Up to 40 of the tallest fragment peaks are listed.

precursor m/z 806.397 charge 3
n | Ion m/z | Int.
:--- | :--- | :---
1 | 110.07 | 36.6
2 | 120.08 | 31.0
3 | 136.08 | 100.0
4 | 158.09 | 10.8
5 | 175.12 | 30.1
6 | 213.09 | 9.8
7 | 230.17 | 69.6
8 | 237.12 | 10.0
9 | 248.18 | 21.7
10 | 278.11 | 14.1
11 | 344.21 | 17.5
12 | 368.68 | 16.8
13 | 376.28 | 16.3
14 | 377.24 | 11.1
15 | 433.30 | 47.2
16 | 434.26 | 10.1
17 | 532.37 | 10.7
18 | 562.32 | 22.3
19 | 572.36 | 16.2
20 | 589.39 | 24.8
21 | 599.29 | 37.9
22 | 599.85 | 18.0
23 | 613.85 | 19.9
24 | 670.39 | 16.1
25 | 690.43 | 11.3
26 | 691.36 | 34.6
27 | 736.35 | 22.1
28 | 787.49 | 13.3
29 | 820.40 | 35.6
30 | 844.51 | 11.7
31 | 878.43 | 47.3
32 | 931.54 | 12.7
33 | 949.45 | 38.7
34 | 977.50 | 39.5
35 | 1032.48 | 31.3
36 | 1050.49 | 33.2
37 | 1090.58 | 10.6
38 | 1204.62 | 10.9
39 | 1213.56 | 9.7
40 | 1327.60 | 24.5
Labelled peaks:
110.07 Imm-H
120.08 Imm-F
136.08 Imm-Y
158.09 y1-NH3
175.12 y1
230.17 intact tag
278.11 internal YN
368.68 y6^2
377.24 b1
434.26 b2
562.32 b3
599.29 y5
691.36 b4
736.35 y6
820.40 b5
878.43 y8
949.45 b6
977.50 y9
1032.48 b7-H2O
1050.49 b7
1090.58 y10
1204.62 y11
1213.56 b8
1327.60 b9
Likeliest peptide: [TMT6plex]-FGQEEETYNIVAAHGYFGR, probability 99%
Measured neutral mass: 2416.169 Da

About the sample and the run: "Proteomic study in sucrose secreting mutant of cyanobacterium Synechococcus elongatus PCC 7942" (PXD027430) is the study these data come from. Taxon: Synechococcus elongatus PCC 7942 = FACHB-805. The protease used was trypsin. Instrument | Q Exactive HF.